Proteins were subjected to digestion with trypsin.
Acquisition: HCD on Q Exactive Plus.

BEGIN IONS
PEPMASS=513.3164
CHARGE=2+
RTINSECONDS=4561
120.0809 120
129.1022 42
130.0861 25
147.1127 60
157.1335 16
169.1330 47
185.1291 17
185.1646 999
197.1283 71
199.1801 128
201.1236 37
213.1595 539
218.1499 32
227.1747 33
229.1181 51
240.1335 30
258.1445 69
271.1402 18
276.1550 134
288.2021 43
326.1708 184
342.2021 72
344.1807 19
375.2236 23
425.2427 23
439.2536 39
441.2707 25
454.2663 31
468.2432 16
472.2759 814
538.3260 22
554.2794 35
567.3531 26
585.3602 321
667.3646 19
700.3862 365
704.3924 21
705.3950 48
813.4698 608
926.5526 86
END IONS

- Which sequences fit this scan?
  {"VLIDIPVEK": 0.99}

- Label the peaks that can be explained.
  {"147.1127": "y1", "276.1550": "y2", "375.2236": "y3", "472.2759": "y4", "585.3602": "y5", "700.3862": "y6", "813.4698": "y7", "926.5526": "y8", "213.1595": "b2", "441.2707": "b4", "129.1022": "y1-H2O", "130.0861": "y1-NH3", "258.1445": "y2-H2O", "454.2663": "y4-H2O", "567.3531": "y5-H2O", "185.1646": "a2", "169.1330": "internal PV-CO", "197.1283": "internal PV", "199.1801": "internal LI-CO", "201.1236": "internal ID-CO", "227.1747": "internal LI", "229.1181": "internal ID", "326.1708": "internal DIP", "342.2021": "internal LID", "439.2536": "internal IDIP"}

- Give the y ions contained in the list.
  y1, y2, y3, y4, y5, y6, y7 and y8.

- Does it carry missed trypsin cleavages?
  There are none.

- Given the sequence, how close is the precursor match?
  Calculation gives m/z 513.3157, hence an error of +1.4 ppm.

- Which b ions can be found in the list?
  b2 and b4.